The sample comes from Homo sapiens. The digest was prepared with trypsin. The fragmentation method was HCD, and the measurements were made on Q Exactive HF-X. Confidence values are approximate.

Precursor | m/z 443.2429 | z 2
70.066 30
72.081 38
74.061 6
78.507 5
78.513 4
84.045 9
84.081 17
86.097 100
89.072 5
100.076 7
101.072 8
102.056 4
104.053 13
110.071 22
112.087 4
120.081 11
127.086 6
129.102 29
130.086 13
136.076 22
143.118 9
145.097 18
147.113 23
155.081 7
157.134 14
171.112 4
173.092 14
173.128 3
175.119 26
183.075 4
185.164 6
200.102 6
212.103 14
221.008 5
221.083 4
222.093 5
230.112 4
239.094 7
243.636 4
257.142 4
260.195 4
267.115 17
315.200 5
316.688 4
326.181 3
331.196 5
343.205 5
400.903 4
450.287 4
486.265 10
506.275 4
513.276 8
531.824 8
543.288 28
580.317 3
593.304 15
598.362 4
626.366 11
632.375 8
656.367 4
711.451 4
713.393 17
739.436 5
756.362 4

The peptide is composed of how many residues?
Peptide length = 9 residues.

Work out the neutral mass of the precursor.
Computed: 884.471 Da. Method: (m/z − 1.00728) × 2.

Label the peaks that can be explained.
  175.119 y(1)
  486.265 y(4)
  243.636 y(4)^2
  543.288 y(5)
  656.367 y(6)
  713.393 y(7)
  173.092 b(2)
  230.112 b(3)
  155.081 b(2)-H2O
  212.103 b(3)-H2O
  145.097 a(2)
  143.118 internal GL-CO
  171.112 internal GL
  70.066 P immonium
  72.081 V immonium
  74.061 T immonium
  86.097 L/I immonium
  112.087 R-NH3 immonium

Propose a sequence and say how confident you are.
ATGLGPVDR, confident, 99%

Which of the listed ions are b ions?
b2 and b3.

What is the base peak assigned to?
The signal at m/z 86.097 is annotated L/I immonium: the immonium ion of leucine or isoleucine.